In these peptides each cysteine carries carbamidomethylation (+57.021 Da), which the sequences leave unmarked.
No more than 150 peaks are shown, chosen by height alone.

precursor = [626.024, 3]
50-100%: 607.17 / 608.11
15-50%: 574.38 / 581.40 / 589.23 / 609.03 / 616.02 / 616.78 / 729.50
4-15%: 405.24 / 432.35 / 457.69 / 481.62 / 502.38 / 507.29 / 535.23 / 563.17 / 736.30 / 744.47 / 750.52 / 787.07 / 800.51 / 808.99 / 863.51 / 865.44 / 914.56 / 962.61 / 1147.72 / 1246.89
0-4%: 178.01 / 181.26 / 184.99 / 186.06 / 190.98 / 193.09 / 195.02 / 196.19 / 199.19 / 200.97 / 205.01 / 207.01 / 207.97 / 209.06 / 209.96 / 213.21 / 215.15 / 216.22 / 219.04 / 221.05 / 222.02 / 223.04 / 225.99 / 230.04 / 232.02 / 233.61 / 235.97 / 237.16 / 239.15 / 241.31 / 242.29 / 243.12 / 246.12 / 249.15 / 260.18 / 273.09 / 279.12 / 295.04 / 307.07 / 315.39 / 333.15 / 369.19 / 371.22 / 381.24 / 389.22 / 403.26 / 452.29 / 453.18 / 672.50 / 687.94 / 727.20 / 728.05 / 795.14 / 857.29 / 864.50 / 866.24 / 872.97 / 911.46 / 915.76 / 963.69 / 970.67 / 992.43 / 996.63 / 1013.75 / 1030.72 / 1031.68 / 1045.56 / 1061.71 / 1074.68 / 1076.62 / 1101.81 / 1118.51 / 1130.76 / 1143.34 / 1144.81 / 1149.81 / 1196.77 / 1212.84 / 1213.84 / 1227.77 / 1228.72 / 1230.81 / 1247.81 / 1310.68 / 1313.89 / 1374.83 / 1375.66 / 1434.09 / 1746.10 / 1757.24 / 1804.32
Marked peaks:
| m/z | ion |
|---|---|
| 260.18 | y2+ |
| 389.22 | y3+ |
| 502.38 | y4+ |
| 729.50 | y6+ |
| 800.51 | y7+ |
| 914.56 | y8+ |
| 457.69 | y8++ |
| 1013.75 | y9+ |
| 507.29 | y9++ |
| 787.07 | y14++ |
| 405.24 | b4+ |
| 750.52 | b7+ |
| 863.51 | b8+ |
| 432.35 | b8++ |
| 962.61 | b9+ |
| 481.62 | b9++ |
| 1147.72 | b11+ |
| 574.38 | b11++ |
| 1246.89 | b12+ |
| 744.47 | b14++ |
| 808.99 | b15++ |
| 371.22 | y3-H2O+ |
| 865.44 | b16++ or y16++ |
| 864.50 | b8+ isotope |
| 915.76 | y8+ isotope |
| 963.69 | b9+ isotope |
| 1247.81 | b12+ isotope |
ID: FGVTPTFLVNAVQLEIK
ID confidence: 0.99
Other candidates: none
Molecular formula: C89H142N20O24
Share of listed intensity explained: 33%
Bonds covered: 11 of 16
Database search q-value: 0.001
Residues whose order the peaks leave open: F1-V3, P5-F7, I16-K17

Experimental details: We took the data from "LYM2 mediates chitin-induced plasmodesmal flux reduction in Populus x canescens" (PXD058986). Origin (species): Populus tremula x Populus alba. Experimental condition: strain: INRA 717-1B4; material: leaf; extract: chitin bead affinity pull-down, SDS-PAGE gel slice in-gel tryptic digest. Proteolysis was carried out with trypsin. What were the spectra measured on? LTQ Orbitrap Velos. The fragment scans are low resolution (about ±0.5 m/z).